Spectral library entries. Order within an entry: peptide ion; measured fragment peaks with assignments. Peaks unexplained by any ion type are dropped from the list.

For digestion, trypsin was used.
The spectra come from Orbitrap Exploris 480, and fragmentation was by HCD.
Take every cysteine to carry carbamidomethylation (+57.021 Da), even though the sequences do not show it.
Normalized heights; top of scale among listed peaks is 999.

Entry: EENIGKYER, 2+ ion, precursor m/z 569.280
{102.055, 146} <a1>
{136.076, 81} <imm Y>
{175.119, 279} <y1>
{231.097, 140} <a2>
{241.081, 138} <b2-H2O>
{259.092, 150} <b2>
{304.162, 44} <y2>
{355.123, 277} <b3-H2O>
{373.133, 196} <b3>
{383.214, 51} <y6 2+>
{431.725, 39} <y7-NH3 2+>
{440.235, 201} <y7 2+>
{467.224, 213} <y3>
{495.755, 56} <y8-H2O 2+>
{504.758, 98} <y8 2+>
{560.276, 537} <parent-H2O 2+>
{595.320, 106} <y4>
{652.340, 999} <y5>
{862.446, 66} <y7-NH3>
{879.466, 298} <y7>
How sure: 0.99

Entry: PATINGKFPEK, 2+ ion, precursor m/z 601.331
{102.055, 80} <imm E>
{120.081, 96} <imm F>
{129.102, 999} <y1-H2O>
{130.086, 287} <y1-NH3>
{141.102, 457} <a2>
{147.112, 560} <y1>
{169.097, 563} <b2>
{252.134, 138} <b3-H2O>
{270.144, 402} <b3>
{365.218, 94} <b4-H2O>
{373.209, 409} <y3>
{447.234, 91} <internal NGKF>
{517.281, 192} <y9 2+>
{520.276, 189} <y4>
{552.805, 148} <y10 2+>
{592.327, 346} <parent-H2O 2+>
{705.393, 208} <y6>
{811.448, 104} <b8-H2O>
{819.435, 585} <y7>
{829.457, 169} <b8>
{932.521, 269} <y8>
{1033.566, 512} <y9>
{1055.549, 84} <b10>
{1104.602, 255} <y10>
How sure: 0.99

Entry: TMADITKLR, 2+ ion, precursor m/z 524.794
{104.053, 46} <imm M>
{159.077, 17} <internal AD-CO>
{175.090, 15} <internal MA-CO>
{175.119, 80} <y1>
{187.072, 36} <internal AD>
{197.130, 23} <internal IT-H2O>
{201.124, 48} <internal DI-CO>
{203.085, 23} <internal MA>
{205.100, 711} <a2>
{215.140, 21} <internal IT>
{229.119, 30} <internal DI>
{230.151, 16} <internal TK>
{233.095, 316} <b2>
{288.203, 32} <y2>
{300.155, 110} <internal ADI>
{304.132, 47} <b3>
{315.718, 21} <y5 2+>
{318.114, 28} <internal MAD>
{373.232, 58} <y6 2+>
{408.750, 222} <y7 2+>
{416.298, 56} <y3>
{419.159, 56} <b4>
{474.271, 162} <y8 2+>
{515.791, 41} <parent-H2O 2+>
{517.347, 180} <y4>
{630.433, 188} <y5>
{745.457, 307} <y6>
{798.483, 18} <y7-H2O>
{799.470, 64} <y7-NH3>
{816.493, 999} <y7>
{947.534, 58} <y8>
How sure: 0.99